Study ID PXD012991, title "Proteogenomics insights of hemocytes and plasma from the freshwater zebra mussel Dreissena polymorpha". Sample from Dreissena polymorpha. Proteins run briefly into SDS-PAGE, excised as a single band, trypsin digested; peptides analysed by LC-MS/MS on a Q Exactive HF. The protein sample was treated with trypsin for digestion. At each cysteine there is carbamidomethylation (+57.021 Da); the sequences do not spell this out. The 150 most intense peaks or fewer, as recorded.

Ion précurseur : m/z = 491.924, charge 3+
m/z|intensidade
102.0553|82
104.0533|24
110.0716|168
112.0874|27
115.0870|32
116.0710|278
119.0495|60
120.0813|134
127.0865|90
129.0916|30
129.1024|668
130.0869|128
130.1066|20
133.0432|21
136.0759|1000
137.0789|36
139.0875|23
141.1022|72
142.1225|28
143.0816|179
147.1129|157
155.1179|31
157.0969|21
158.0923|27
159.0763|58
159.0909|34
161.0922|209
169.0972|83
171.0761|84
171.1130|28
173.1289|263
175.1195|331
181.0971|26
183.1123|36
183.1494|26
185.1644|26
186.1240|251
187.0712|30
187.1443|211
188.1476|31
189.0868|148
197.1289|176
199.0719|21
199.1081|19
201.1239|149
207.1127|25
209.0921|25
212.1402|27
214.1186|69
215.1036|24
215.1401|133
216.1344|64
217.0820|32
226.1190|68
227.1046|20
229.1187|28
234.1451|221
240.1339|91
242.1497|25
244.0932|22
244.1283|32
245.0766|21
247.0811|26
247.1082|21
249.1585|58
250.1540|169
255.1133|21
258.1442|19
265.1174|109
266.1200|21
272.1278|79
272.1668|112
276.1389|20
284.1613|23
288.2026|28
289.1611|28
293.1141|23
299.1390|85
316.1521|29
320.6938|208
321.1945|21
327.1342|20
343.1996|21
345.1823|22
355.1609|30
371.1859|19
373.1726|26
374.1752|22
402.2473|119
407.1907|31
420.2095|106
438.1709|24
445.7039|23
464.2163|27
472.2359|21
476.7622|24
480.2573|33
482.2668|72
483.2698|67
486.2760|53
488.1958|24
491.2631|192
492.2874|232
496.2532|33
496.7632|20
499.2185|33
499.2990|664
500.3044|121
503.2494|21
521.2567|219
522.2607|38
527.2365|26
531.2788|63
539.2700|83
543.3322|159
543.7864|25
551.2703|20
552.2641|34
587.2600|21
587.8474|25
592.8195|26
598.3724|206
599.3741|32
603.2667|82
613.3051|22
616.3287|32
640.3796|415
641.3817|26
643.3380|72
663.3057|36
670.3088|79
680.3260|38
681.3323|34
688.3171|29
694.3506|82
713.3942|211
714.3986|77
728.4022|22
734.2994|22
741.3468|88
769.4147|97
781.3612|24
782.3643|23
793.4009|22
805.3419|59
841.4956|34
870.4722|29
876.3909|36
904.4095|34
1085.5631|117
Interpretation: STTVDEKDVPLNR - confident
Formula: C61H104N18O24
Calculated mass: 1472.7471 Da
Explained intensity: 25%
Bonds covered: 10 of 12
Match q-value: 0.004
Measured neutral mass: 1472.750 Da
Order taken from the database: S1-T2, D5-E6
Fragment ions: imm(E) (102.0553), imm(R-17) (112.0874), y1-17 (158.0923), a2 (161.0922), b2-18 (171.0761), y1 (175.1195), b2 (189.0868), y4^2 (250.1540), b3-18 (272.1278), y2 (289.1611), internal-TVD (316.1521), internal-KDV (343.1996), internal-DEK-18 (355.1609), internal-DEK (373.1726), y3 (402.2473), y8-18^2 (476.7622), y4-17 (482.2668), y4 (499.2990), y4+i (500.3044), y10^2 (592.8195), y5 (598.3724), y5+i (599.3741), y11^2 (643.3380), y6 (713.3942), y6+i (714.3986), y7 (841.4956), b8 (876.3909), y9 (1085.5631)